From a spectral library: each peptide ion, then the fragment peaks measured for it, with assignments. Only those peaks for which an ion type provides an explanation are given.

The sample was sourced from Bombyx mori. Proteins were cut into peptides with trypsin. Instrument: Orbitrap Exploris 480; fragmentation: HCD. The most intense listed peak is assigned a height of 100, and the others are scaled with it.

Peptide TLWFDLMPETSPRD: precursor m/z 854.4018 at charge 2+
```
159.092, 88 "immonium W";
187.145, 27 "a2";
215.140, 14 "b2";
300.173, 5 "internal LW";
370.172, 5 "y3-NH3";
387.201, 6 "y3";
401.221, 9 "b3";
449.183, 15 "internal WFD";
474.234, 6 "y4";
575.279, 10 "y5";
645.299, 4 "b5-H2O";
663.314, 5 "b5";
738.827, 8 "y12-NH3 2+";
784.344, 5 "y7-NH3";
801.376, 100 "y7";
932.418, 37 "y8";
1045.502, 28 "y9";
1160.529, 39 "y10";
1307.597, 40 "y11";
1493.674, 14 "y12"
```
Chance of being right: 0.90

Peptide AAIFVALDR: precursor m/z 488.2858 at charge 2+
```
115.087, 19 "a2";
120.081, 47 "immonium F";
143.082, 17 "b2";
158.093, 9 "y1-NH3";
175.119, 66 "y1";
201.124, 8 "internal LD-CO";
219.150, 12 "internal FV-CO";
229.119, 7 "internal LD";
233.165, 23 "internal IF-CO";
247.145, 10 "internal FV";
256.167, 22 "b3";
261.160, 14 "internal IF";
273.119, 7 "y2-NH3";
290.148, 6 "y2";
318.184, 7 "internal FVA";
403.231, 13 "b4";
474.268, 50 "y4";
573.337, 67 "b6";
720.406, 100 "y6";
833.488, 18 "y7"
```
Chance of being right: 0.99

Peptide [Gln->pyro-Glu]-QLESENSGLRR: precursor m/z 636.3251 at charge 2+
```
175.119, 100 "y1";
197.129, 35 "a2";
225.124, 27 "b2";
351.705, 57 "y6 2+";
354.167, 28 "b3";
441.201, 15 "b4";
459.742, 76 "y8 2+";
484.302, 21 "y4-NH3";
571.334, 30 "y5-NH3";
627.318, 69 "precursor-H2O 2+";
685.375, 53 "y6-NH3";
814.424, 28 "y7-NH3";
901.452, 38 "y8-NH3";
1097.526, 40 "b10"
```
Chance of being right: 0.90

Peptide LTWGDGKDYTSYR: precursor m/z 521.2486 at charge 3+
```
158.093, 7 "y1-NH3";
159.092, 100 "immonium W";
175.119, 29 "y1";
186.124, 20 "internal GK";
187.145, 49 "a2";
215.139, 21 "b2";
260.140, 28 "internal TW-CO";
270.123, 7 "internal TW-H2O";
288.135, 12 "internal TW";
301.152, 6 "internal DGK";
425.215, 20 "y3";
495.239, 22 "y8 2+";
526.263, 33 "y4";
552.754, 9 "y9 2+";
581.264, 34 "y10 2+";
665.791, 10 "y11-NH3 2+";
674.304, 22 "y11 2+";
689.327, 50 "y5";
724.828, 9 "y12 2+";
804.354, 84 "y6";
932.449, 9 "y7";
989.471, 24 "y8";
1104.497, 11 "y9";
1161.521, 43 "y10"
```
Chance of being right: 0.99